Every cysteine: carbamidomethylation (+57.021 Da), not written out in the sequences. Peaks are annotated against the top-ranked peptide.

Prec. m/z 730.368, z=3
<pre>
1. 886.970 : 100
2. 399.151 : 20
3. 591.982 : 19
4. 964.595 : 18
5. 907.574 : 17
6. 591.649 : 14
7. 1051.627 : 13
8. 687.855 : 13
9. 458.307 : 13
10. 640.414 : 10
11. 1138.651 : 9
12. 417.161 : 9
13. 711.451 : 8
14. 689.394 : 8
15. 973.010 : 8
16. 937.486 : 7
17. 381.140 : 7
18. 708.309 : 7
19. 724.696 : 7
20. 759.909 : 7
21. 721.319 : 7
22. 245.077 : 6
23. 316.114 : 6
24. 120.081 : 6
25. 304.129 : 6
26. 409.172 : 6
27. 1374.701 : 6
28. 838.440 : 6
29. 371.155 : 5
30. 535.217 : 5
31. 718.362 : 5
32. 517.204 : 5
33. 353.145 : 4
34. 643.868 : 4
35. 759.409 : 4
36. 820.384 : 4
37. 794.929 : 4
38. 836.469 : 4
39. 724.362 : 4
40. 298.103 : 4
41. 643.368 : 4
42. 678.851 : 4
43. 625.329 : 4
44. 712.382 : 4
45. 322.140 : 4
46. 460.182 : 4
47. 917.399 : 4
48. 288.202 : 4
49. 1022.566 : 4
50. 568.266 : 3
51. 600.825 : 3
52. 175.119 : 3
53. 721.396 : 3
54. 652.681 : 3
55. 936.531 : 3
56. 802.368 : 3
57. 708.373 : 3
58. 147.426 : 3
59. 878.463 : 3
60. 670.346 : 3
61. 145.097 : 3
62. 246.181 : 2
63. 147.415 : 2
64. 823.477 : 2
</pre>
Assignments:
| m/z | ion |
|---|---|
| 246.181 | y2 |
| 689.394 | y6 |
| 836.469 | y7 |
| 1022.566 | y9 |
| 759.409 | y14(2+) |
| 794.929 | y15(2+) |
| 838.440 | y16(2+) |
| 886.970 | y17(2+) |
| 937.486 | y18(2+) |
| 625.329 | y18(3+) |
| 973.010 | y19(2+) |
| 245.077 | b2 |
| 316.114 | b3 |
| 417.161 | b4 |
| 878.463 | y17-17(2+) |
| 298.103 | b3-18 |
| 399.151 | b4-18 |
| 724.362 | prec-18(3+) |
| 724.696 | prec-17(3+) |
| 120.081 | immonium F |
| 759.909 | y14(2+) M+1 |
Proposed peptide: EDATPSASTGHLSVFPAFQVK, 99%
Bond coverage: 10 of 20; Neutral mass: 2188.082 Da

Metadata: Sample details: run type: standard. Fragmentation | HCD. Origin: chemical peptide synthesis.